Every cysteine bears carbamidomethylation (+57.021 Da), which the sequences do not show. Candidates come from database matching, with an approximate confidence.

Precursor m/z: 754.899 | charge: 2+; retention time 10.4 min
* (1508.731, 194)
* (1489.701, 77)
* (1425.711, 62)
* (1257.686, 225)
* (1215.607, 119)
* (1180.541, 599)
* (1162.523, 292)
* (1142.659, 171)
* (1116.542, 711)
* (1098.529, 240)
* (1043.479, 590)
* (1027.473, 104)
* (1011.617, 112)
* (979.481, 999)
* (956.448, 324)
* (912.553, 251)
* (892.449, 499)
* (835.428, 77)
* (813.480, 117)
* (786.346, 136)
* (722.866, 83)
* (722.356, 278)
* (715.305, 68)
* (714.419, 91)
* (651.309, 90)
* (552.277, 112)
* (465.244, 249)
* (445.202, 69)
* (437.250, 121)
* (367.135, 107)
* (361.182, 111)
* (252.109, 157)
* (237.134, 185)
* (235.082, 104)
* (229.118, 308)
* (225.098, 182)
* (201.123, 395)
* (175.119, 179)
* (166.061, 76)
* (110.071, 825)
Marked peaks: 175.119 y(1) +R; 714.419 y(6); 813.480 y(7) +V; 912.553 y(8) +V; 1011.617 y(9) +V; 1142.659 y(10) +M; 1257.686 y(11) +D; 252.109 b(2) +NH; 367.135 b(3) +D; 235.082 b(2)-17; 110.071 imm. H
Top hit: NHDMVVVSPILER
Confidence: 0.99
Modified residues: none
Calculated mass: 1507.7817 Da
Bonds covered: 7 of 12
Residues the ladder does not order: N1-H2, S8-E12

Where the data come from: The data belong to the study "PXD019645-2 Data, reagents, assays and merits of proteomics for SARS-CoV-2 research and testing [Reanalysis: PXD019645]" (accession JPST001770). The digestion used trypsin. The instrument used was Orbitrap Fusion Lumos.